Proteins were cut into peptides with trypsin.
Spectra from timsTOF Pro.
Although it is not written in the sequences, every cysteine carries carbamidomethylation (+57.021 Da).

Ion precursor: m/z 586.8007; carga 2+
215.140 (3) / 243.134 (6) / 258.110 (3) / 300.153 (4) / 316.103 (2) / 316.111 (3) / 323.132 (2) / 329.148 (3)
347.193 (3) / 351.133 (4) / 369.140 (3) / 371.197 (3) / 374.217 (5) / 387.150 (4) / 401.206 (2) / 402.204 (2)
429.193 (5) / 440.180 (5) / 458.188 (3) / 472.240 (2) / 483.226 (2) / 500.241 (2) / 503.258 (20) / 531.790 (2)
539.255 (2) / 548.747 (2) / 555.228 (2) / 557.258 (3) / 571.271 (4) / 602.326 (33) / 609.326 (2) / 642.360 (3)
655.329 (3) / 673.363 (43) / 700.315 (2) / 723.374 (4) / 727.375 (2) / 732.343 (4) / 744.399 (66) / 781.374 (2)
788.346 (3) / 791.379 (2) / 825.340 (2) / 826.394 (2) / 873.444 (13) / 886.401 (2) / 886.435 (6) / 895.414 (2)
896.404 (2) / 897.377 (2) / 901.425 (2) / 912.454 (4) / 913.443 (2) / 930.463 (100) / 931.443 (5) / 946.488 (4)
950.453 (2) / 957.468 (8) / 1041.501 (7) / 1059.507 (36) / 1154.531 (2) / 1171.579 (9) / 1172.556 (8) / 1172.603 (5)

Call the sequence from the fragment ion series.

Charge 2+ and m/z 586.8007 put the neutral mass of the precursor at 1171.587 Da.

The y series is read from the C-terminus and starts from water plus a proton (19.018):
y? 374.217: +355.199 = unidentified residues
y? 503.258: +129.041 = E
y? 602.326: +99.068 = V
y? 673.363: +71.037 = A
y? 744.399: +71.036 = A
y? 873.444: +129.045 = E
y? 930.463: +57.019 = G
y? 1059.507: +129.044 = E
Gap between the last y ion and the whole peptide (MH+): 113.09 = L/I

The b ions, taken from the N-terminus, build up from a proton (1.007):
b2 243.134: +242.127 = a gap consistent with E + L/I, or K + N
b3 300.153: +57.019 = G
b? 571.271: +271.118 = a gap consistent with D + R

From these steps alone: LEGEAAVE<355.199>. Any L could be I.

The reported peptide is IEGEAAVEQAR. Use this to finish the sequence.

355.199 = QAR (calculated 355.197)
Total: 1171.583 Da calculated, 1171.587 Da from the precursor.

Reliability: almost certain, 99%
Interpreted peaks: {"y3": 374.217, "y4": 503.258, "y5": 602.326, "y6": 673.363, "y7": 744.399, "y8": 873.444, "y9": 930.463, "y10": 1059.507, "b2": 243.134, "b3": 300.153, "b6": 571.271, "y7-NH3": 727.375, "y9-H2O": 912.454, "y9-NH3": 913.443, "y10-H2O": 1041.501, "b8-H2O": 781.374, "a2": 215.140, "int EQ": 258.110, "int EGE": 316.111, "int EQA": 329.148, "int EGEA": 387.150}